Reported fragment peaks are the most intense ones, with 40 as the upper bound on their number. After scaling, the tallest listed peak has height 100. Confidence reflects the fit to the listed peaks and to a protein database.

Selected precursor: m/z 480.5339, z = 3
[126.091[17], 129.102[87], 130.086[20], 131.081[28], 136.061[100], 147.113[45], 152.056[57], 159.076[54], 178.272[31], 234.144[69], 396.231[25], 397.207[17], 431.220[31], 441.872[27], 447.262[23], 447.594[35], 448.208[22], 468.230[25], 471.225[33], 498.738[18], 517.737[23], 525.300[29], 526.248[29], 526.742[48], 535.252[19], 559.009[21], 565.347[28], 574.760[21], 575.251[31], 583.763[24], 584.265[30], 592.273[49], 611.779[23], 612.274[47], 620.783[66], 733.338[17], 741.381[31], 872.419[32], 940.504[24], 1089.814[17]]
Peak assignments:
147.113	y(1)
234.144	y(2)
397.207	y(3)
525.300	y(4)
741.381	y(6)
872.419	y(7)
159.076	b(2)
129.102	y(1)-H2O
130.086	y(1)-NH3
471.225	y(8)-H3PO4(2+)
535.252	y(9)-H3PO4(2+)
592.273	y(10)-H3PO4(2+)
620.783	y(11)-H3PO4(2+)
131.081	a(2)
Putative peptide: TGNQS(ph)MTDKYSK 0.99
Modified residues: phosphorylation on S5
Molecular formula: C55H91N16O25PS
Bonds covered: 7 of 11
Residues the ladder does not order: T1-G2, N3-S5, T7-D8

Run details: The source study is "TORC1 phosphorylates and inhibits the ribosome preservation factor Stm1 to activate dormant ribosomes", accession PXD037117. The study covers Saccharomyces cerevisiae and Homo sapiens. Conditions of this sample: extract: phosphopeptides (Fe(III)-IMAC enrichment). The instrument was Orbitrap Fusion Lumos.